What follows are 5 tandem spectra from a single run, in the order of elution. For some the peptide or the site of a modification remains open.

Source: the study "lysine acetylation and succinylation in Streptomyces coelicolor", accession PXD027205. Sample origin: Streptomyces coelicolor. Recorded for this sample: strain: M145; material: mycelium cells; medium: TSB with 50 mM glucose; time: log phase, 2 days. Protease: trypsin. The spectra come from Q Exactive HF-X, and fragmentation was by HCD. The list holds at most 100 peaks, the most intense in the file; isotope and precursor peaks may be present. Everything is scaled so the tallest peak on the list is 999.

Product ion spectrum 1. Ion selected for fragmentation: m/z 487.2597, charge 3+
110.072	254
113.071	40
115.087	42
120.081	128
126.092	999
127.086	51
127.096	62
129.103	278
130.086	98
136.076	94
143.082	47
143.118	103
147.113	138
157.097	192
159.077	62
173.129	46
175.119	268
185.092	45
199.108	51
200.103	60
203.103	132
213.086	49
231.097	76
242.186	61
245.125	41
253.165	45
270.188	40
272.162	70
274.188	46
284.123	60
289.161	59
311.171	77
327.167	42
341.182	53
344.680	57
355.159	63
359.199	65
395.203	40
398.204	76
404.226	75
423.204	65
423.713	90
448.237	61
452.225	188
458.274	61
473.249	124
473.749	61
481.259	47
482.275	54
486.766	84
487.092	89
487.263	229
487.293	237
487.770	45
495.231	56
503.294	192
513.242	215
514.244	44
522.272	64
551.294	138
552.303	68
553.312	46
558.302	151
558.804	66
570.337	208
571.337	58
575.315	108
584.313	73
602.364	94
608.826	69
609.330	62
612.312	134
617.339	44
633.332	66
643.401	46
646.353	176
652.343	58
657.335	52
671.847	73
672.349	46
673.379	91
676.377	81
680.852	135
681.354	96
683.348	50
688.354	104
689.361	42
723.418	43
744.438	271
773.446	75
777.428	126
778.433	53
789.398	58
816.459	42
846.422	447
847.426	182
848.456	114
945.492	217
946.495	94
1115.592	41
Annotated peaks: F immonium = 120.081, y1-H2O = 129.103, y1-NH3 = 130.086, y1 = 147.113, precursor-H2O³⁺ = 481.259, precursor³⁺ = 487.263, b5-H2O = 495.231, b5 = 513.242, b5+i = 514.244, a6 = 584.313, b6 = 612.312, y12²⁺ = 652.343, b12²⁺ = 657.335, y5 = 676.377, b7 = 683.348, y6 = 777.428, y6+i = 778.433, y7 = 848.456
Candidate peptides:
  RPDGSVATFRPEK, 90%

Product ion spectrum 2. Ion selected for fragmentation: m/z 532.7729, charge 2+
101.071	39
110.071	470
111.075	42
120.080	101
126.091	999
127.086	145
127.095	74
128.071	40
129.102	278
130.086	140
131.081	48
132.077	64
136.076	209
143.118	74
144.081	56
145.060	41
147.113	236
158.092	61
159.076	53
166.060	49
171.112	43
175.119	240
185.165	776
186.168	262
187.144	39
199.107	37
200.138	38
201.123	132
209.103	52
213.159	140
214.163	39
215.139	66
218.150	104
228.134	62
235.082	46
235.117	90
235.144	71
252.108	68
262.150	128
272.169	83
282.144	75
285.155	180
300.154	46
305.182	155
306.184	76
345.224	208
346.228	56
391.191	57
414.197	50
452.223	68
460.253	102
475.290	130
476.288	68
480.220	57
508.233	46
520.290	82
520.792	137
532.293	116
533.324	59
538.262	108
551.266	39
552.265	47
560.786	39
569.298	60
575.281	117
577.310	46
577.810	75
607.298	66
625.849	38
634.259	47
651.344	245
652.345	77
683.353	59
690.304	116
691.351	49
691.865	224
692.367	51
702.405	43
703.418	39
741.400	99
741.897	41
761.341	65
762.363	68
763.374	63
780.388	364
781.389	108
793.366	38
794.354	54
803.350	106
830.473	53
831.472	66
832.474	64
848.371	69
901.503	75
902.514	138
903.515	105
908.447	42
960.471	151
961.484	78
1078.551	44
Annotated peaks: F immonium = 120.080, K(ac)-NH3 immonium = 126.091, K(ac)-NH3 immonium+i = 127.095, K(ac) immonium = 143.118, y1-NH3 = 158.092, y1 = 175.119, y2 = 262.150, b2 = 285.155, y3 = 391.191, b3 = 414.197, y4 = 538.262, y5 = 651.344, y5+i = 652.345, y6 = 780.388, y6+i = 781.389
Candidate peptides:
  NK(ac)ELFESR, 95%

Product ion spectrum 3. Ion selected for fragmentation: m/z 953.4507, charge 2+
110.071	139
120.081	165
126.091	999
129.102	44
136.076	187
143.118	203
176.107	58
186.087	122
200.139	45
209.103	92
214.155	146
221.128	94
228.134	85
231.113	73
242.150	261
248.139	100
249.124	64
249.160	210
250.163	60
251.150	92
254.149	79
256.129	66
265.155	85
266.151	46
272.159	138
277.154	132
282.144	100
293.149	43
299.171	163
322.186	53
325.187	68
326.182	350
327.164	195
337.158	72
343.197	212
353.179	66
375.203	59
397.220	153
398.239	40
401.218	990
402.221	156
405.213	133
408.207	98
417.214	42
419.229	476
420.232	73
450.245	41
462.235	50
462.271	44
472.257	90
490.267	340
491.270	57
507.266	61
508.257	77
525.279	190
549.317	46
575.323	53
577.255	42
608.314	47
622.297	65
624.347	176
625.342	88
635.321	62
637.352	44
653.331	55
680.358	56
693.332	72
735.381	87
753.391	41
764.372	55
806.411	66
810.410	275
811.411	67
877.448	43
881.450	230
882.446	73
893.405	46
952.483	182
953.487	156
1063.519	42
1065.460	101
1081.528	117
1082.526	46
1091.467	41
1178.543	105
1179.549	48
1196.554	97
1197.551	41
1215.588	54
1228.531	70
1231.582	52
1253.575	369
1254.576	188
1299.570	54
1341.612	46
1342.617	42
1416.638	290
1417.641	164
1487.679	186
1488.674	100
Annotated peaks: H immonium = 110.071, F immonium = 120.081, K(ac)-NH3 immonium = 126.091, Y immonium = 136.076, K(ac) immonium = 143.118, internal VQ-CO = 200.139, internal AH = 209.103, internal K(ac)A-CO = 214.155, a2 = 221.128, internal VQ = 228.134, b2-H2O = 231.113, internal K(ac)A = 242.150, b2 = 249.124, internal HL = 251.150, internal TK(ac)-H2O = 254.149, internal TK(ac) = 272.159, internal VQA = 299.171, internal AHL = 322.186, internal TK(ac)A-H2O = 325.187, y3 = 326.182, internal TK(ac)A = 343.197, y4 = 397.220, b3-H2O = 401.218, b3-H2O+i = 402.221, internal K(ac)AY = 405.213, b3 = 419.229, b3+i = 420.232, internal QAHL = 450.245, internal K(ac)AYG = 462.235, a4 = 462.271, b4-H2O = 472.257, b4 = 490.267, b4+i = 491.270, y5-NH3 = 508.257, y5 = 525.279, y6 = 624.347, b5-H2O = 635.321, b5 = 653.331, y7-H2O = 735.381, y7 = 753.391, y8 = 810.410, y8+i = 811.411, y9 = 881.450, y9+i = 882.446, y11-H2O = 1063.519, y11 = 1081.528, y11+i = 1082.526, y12-H2O = 1178.543, y12-H2O+i = 1179.549, y12 = 1196.554, y12+i = 1197.551, y13 = 1253.575, y13+i = 1254.576, y14 = 1416.638, y14+i = 1417.641, y15 = 1487.679, y15+i = 1488.674
Candidate peptides:
  FTK(ac)AYGDEAAGEVQAHLG, 99%

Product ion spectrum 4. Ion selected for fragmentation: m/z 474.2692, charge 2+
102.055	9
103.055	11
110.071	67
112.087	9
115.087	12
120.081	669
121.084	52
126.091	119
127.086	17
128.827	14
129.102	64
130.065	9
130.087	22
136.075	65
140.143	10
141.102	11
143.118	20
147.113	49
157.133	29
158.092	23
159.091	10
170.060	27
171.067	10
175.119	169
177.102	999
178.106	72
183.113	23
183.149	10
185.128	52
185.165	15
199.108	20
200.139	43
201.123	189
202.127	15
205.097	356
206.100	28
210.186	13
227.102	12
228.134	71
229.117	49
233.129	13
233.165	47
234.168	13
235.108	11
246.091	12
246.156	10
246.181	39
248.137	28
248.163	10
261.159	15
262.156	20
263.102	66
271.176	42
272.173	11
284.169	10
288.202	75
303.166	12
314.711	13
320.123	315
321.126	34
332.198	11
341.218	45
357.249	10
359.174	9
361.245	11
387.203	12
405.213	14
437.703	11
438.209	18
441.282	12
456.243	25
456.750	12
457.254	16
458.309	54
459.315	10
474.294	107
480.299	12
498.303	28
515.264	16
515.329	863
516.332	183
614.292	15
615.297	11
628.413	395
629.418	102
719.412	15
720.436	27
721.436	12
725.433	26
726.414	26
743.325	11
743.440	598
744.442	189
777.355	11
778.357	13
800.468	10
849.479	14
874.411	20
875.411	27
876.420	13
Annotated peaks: R-NH3 immonium = 112.087, F immonium = 120.081, F immonium+i = 121.084, K(ac)-NH3 immonium = 126.091, K(ac) immonium = 143.118, y1-NH3 = 158.092, y1 = 175.119, a2 = 177.102, a2+i = 178.106, internal GK(ac)-CO = 200.139, internal DI-CO = 201.123, internal DI-CO+i = 202.127, b2 = 205.097, b2+i = 206.100, internal GK(ac) = 228.134, internal DI = 229.117, internal FD-CO = 235.108, internal FD = 263.102, y2-NH3 = 271.176, y2 = 288.202, y5²⁺ = 314.711, b3 = 320.123, b3+i = 321.126, internal IGK(ac) = 341.218, y3-NH3 = 441.282, internal DIGK(ac) = 456.243, y3 = 458.309, y3+i = 459.315, y4-NH3 = 498.303, y4 = 515.329, y4+i = 516.332, y5 = 628.413, y5+i = 629.418, y6-H2O = 725.433, y6-NH3 = 726.414, y6 = 743.440, y6+i = 744.442
Candidate peptides:
  GFDIGK(ac)LR, 95%

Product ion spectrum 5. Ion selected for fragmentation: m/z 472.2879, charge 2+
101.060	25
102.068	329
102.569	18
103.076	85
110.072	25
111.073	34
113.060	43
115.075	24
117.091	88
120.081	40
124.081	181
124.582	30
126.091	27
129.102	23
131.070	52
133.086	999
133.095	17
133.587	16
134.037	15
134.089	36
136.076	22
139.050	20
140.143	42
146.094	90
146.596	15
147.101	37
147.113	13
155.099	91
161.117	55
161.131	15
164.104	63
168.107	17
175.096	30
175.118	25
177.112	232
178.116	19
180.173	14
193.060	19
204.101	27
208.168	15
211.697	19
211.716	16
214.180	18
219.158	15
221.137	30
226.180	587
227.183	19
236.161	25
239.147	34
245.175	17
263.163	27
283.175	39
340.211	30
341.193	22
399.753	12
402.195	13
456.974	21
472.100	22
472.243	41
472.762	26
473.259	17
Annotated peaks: -
Candidate peptides: no reliable match